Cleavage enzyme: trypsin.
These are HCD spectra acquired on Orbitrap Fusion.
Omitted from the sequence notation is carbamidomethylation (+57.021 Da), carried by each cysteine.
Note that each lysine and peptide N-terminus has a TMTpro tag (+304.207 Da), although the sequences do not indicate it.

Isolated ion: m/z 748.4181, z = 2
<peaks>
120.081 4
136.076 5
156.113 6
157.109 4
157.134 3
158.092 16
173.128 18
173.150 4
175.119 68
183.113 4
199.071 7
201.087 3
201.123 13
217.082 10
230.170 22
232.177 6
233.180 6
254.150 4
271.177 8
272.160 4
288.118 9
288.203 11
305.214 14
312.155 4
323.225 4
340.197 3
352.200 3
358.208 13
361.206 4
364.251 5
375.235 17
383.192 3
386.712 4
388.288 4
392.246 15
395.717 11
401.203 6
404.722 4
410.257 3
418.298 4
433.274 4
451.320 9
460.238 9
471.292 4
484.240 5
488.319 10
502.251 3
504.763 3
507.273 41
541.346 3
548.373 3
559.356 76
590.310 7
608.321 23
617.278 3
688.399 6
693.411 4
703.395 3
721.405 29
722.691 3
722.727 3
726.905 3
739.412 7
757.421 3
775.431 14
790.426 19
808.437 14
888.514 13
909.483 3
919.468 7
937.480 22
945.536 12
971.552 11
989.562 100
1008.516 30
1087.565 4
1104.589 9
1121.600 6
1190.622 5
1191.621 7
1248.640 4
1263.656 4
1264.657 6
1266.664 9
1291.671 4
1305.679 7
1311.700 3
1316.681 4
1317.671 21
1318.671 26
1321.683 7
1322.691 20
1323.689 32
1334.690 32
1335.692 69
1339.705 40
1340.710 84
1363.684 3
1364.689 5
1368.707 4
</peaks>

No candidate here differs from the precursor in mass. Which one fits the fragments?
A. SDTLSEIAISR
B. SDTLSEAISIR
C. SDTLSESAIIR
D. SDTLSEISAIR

The answer is B. Matches (b and y ions) = 15 for A, 18 for B, 14 for C and 14 for D.

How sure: almost certain
Fragment ions: y1 175.119, y2 288.203, y3 375.235, y4 488.319, y5 559.356, y6 688.399, y7 775.431, y8 888.514, y9 989.562, y10 1104.589, b1 392.246, b2 507.273, b3 608.321, b4 721.405, b5 808.437, b6 937.480, b7 1008.516, b8 1121.600, y1-H2O 157.109, y1-NH3 158.092, y2-NH3 271.177, y3-NH3 358.208, y4-NH3 471.292, y5-H2O 541.346, y7-H2O 757.421, y9-H2O 971.552, y10-NH3 1087.565, b3-H2O 590.310, b4-H2O 703.395, b5-H2O 790.426, b6-H2O 919.468, b9-H2O 1190.622, a1 364.251, a4 693.411, a6 909.483, precursor-H2O++ 739.412, int(LS-CO) 173.128, int(LS-H2O) 183.113, int(DT-H2O) 199.071, int(EA) 201.087, int(LS) 201.123, int(DT) 217.082, int(AIS-H2O) 254.150, int(AIS) 272.160, int(SEA) 288.118, int(LSEA) 401.203, whole tag 305.214, b9-H2O M+1 1191.621